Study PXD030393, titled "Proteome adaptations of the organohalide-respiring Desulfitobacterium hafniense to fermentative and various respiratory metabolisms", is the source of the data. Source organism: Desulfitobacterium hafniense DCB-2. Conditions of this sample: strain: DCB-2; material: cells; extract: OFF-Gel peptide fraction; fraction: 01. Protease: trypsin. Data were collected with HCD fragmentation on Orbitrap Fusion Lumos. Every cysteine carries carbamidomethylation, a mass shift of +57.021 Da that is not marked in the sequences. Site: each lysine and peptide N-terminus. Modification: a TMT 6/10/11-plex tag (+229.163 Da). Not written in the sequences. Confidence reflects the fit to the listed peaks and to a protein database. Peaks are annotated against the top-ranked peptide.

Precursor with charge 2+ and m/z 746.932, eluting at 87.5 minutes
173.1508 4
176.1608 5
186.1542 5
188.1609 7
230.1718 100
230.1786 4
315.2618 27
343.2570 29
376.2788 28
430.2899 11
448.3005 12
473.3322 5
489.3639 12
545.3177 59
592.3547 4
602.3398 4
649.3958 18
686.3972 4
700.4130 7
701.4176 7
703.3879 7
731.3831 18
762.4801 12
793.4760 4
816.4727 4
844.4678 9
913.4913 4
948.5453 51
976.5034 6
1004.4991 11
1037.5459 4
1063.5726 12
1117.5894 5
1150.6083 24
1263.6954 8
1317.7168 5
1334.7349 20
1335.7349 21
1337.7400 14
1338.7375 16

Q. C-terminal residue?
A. Lysine (K)

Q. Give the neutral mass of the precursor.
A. Neutral mass = 2 × (m/z − 1.00728) = 1491.849 Da.

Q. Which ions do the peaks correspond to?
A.
230.1718 → whole tag
545.3177 → b3
948.5453 → y6
343.2570 → b1
376.2788 → y1
315.2618 → a1
1150.6083 → y8
731.3831 → b5
649.3958 → y3
489.3639 → y2
762.4801 → y4
1063.5726 → y7
430.2899 → b2
1004.4991 → b7
844.4678 → b6
703.3879 → a5
976.5034 → a7
1117.5894 → b8
816.4727 → a6
602.3398 → b4

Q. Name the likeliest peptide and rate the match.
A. ISN[+0.9840]GELCLK 0.99

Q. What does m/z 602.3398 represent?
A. The peak at m/z 602.3398 belongs to b4, i.e. the first 4 residues (ISNG), charge 1+.

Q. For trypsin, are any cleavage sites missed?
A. There are none.

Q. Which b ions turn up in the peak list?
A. b1, b2, b3, b4, b5, b6, b7 and b8.